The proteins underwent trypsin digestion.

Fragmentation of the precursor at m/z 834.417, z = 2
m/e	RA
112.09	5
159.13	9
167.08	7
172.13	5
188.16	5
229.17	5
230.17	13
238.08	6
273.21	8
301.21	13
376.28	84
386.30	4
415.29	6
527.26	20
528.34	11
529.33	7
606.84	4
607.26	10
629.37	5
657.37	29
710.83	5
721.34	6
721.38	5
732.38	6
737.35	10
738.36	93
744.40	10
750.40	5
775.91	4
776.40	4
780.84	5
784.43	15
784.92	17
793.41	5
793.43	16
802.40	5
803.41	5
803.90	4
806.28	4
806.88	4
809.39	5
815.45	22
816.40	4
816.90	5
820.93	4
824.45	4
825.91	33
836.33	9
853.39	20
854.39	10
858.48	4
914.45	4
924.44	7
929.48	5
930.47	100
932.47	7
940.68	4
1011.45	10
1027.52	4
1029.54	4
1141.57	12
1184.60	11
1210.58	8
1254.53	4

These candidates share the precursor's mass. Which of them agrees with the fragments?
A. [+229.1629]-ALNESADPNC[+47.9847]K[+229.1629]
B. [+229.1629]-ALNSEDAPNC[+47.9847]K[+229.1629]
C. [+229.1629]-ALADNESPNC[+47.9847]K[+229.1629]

A
For the b and y ions, the match counts are 15 for A, 12 for B and 8 for C.

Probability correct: 0.90
Fragment matches: {"whole tag": 230.17, "a_1": 273.21, "b_1": 301.21, "y_1": 376.28, "a_2": 386.30, "y_2": 527.26, "b_3": 528.34, "b_4": 657.37, "y_4-NH3": 721.34, "y_4": 738.36, "b_5": 744.40, "b_6": 815.45, "parent-NH3^2": 825.91, "y_5": 853.39, "y_6": 924.44, "b_7": 930.47, "y_7": 1011.45, "b_8": 1027.52, "b_9": 1141.57, "y_9": 1254.53}